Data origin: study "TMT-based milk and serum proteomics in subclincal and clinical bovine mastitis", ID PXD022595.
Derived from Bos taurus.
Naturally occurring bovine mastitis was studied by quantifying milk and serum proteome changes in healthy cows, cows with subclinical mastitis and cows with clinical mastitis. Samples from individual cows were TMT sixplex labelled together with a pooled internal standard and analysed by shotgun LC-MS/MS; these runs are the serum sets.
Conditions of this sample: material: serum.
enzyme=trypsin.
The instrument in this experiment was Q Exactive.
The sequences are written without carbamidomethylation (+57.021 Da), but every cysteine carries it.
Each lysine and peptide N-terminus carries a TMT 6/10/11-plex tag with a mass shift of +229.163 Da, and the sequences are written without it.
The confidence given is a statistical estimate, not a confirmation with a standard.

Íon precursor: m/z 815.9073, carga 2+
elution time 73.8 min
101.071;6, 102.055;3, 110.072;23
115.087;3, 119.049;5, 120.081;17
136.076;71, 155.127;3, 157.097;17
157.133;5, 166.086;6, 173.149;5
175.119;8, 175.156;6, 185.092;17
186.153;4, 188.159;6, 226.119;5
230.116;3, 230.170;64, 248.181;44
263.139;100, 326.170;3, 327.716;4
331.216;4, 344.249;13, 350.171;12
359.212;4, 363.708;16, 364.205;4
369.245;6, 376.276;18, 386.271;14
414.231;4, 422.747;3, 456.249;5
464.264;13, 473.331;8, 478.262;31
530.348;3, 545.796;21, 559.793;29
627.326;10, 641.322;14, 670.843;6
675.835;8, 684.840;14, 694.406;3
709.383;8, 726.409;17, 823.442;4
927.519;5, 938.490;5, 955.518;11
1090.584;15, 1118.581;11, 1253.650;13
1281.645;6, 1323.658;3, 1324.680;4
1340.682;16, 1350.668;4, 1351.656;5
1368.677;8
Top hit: RPQDTQYYSPF - 0.99
Share of listed intensity explained: 67%
Backbone bonds with an ion: 8 of 10
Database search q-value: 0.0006
From protein: Clusterin (CLU, P17697)
Residues: 193-203
Species: Bos taurus
Measured neutral mass: 1629.800 Da
Specificity: one end was not made by the enzyme
Peak assignments:
  101.071 Imm-Q
  120.081 Imm-F
  136.076 Imm-Y
  157.097 internal-SP-CO
  166.086 y(1)
  185.092 internal-SP
  226.119 internal-PQ
  230.116 internal-TQ
  230.170 cleaved tag
  263.139 y(2)
  350.171 y(3)
  386.271 b(1)
  414.231 b(5)++
  478.262 b(6)++
  559.793 b(7)++
  641.322 b(8)++
  675.835 b(9)-H2O++
  684.840 b(9)++
  709.383 b(4)-NH3
  726.409 b(4)
  927.519 a(6)
  938.490 b(6)-NH3
  955.518 b(6)
  1090.584 a(7)
  1118.581 b(7)
  1253.650 a(8)
  1281.645 b(8)
  1340.682 a(9)
  1350.668 b(9)-H2O
  1351.656 b(9)-NH3
  1368.677 b(9)